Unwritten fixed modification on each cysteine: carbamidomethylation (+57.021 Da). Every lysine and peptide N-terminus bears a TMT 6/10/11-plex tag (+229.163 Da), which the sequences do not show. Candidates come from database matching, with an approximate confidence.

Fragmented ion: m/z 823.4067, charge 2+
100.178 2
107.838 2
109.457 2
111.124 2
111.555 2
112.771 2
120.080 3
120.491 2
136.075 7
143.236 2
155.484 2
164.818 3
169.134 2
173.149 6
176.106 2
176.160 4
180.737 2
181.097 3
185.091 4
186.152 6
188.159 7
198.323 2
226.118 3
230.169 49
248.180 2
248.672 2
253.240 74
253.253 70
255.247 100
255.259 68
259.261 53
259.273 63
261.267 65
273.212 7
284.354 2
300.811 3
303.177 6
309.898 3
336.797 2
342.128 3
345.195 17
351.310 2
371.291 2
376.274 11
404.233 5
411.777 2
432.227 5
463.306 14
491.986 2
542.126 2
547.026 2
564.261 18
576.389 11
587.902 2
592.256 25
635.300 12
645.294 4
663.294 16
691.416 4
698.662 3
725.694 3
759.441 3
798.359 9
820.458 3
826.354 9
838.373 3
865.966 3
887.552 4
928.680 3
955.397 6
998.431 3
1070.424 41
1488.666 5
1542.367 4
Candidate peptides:
* DSCAYEDISK - 99%
Mods: only the fixed ones
Elemental formula: C64[13C]8H114N14[15N]2O25S
Taxon: Mytilus galloprovincialis
Precursor neutral mass: 1644.799 Da
Order taken from the database: none
Peaks accounted for: 136.08 imm. Y, 230.17 whole tag, 345.20 b1, 376.27 y1, 404.23 a2, 432.23 b2, 463.31 y2, 564.26 a3, 576.39 y3, 592.26 b3, 635.30 a4, 663.29 b4, 691.42 y4, 798.36 a5, 820.46 y5, 826.35 b5, 955.40 b6, 1070.42 b7

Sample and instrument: Sample species: Mytilus galloprovincialis. Sample conditions: material: oocytes; multiplexed conditions: seawater control, DMSO 1.5 M, ethylene glycol 1.5 M, each cryoprotectant with flash freezing or monitored slow freezing; fraction: 1. Peptides were generated by digestion with trypsin. The mass spectrometer was LTQ Orbitrap Elite.